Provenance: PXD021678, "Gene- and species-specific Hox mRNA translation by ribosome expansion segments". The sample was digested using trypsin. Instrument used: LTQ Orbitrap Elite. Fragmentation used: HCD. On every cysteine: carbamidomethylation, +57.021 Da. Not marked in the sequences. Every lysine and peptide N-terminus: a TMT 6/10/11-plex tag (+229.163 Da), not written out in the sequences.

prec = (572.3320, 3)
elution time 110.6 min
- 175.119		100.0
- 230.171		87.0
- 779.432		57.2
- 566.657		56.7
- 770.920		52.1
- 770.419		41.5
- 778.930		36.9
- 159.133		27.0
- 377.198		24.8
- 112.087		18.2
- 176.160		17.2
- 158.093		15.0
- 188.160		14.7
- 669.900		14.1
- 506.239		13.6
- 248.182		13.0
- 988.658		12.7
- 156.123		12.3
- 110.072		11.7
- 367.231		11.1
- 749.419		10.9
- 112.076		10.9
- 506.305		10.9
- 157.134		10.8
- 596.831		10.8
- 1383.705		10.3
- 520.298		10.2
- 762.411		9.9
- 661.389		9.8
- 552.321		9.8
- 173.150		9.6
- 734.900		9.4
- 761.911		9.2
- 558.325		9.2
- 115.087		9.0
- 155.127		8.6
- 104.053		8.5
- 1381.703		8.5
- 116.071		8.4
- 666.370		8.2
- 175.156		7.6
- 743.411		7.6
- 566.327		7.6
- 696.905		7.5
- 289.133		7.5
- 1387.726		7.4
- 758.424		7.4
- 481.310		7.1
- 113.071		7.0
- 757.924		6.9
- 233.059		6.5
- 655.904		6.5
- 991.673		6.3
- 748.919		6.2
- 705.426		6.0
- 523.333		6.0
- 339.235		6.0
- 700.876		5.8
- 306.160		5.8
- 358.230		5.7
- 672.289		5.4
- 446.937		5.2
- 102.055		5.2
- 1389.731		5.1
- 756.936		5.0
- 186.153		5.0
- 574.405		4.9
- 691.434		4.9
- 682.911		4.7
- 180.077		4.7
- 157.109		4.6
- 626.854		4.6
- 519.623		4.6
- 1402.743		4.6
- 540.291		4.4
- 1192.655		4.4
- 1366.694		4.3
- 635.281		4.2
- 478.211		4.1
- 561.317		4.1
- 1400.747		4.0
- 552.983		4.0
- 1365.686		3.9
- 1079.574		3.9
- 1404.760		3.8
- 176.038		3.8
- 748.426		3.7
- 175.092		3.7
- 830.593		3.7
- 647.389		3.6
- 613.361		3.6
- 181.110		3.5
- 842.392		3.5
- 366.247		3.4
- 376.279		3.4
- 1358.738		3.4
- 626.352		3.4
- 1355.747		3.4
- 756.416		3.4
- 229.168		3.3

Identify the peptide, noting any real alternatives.
HRISKEEAMR
Confidence in the match: 99%

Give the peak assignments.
{"y(1)": 175.12, "intact tag": 230.17, "parent-NH3³⁺": 566.66, "y(3)": 377.20, "imm(R-NH3)": 112.09, "y(1)-NH3": 158.09, "b(7)²⁺": 669.90, "y(4)": 506.24, "imm(H)": 110.07, "b(1)": 367.23, "b(2)-NH3": 506.31, "y(8)²⁺": 596.83, "b(7)-NH3²⁺": 661.39, "imm(M)": 104.05, "y(9)-NH3²⁺": 666.37, "parent-H2O³⁺": 566.33, "b(8)-NH3²⁺": 696.91, "y(2)-NH3": 289.13, "b(8)²⁺": 705.43, "b(2)": 523.33, "a(1)": 339.24, "y(2)": 306.16, "imm(E)": 102.06, "y(1)-H2O": 157.11, "y(7)²⁺": 540.29, "y(8)": 1192.66, "y(5)": 635.28, "y(7)": 1079.57}

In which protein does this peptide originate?
Large ribosomal subunit protein uL5 (Rpl11, Q9CXW4), residues 155 to 164.

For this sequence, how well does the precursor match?
+1.6 ppm, based on a calculated m/z of 572.3311.